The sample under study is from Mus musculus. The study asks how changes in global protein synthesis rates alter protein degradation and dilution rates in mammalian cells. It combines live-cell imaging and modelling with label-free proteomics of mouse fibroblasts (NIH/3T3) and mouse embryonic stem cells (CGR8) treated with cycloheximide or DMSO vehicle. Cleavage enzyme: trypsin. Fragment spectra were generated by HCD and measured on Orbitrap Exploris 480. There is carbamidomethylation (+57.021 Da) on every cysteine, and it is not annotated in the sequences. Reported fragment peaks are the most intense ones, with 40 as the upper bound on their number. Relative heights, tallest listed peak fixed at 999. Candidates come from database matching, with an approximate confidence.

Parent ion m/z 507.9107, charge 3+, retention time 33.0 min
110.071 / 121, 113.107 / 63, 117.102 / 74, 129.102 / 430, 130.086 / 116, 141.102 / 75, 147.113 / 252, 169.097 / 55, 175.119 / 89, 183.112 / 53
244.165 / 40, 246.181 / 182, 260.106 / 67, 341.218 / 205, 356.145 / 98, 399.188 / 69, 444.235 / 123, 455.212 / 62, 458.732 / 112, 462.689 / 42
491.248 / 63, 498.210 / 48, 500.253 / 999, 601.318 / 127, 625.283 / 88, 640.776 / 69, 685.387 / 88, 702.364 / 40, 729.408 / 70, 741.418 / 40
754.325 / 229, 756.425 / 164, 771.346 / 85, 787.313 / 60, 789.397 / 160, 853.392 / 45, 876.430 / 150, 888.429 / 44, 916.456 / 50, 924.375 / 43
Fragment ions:
175.119	y1 +R
787.313	y6
924.375	y7 +H
462.689	y7^2
498.210	y8^2 +A
640.776	y11^2 +DAV
110.071	imm H
Proposed peptides: {"LKDAVAHCHEADR": "90%"}
Precursor mass error: -3.4 ppm | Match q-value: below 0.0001 | Protein match: E3 SUMO-protein ligase RanBP2 (Ranbp2, Q9ERU9) | Neutral mass: 1520.710 Da | Stretches of unproven order: L1-K2, D3-V5, C8-D12
Another precursor seems to contribute: VCASEKPPK, 2+, precursor 508.26. Ions: y1 147.113, y2 244.165, b2 260.106, y3 341.218, y6 685.387, y7 756.425, y8 916.456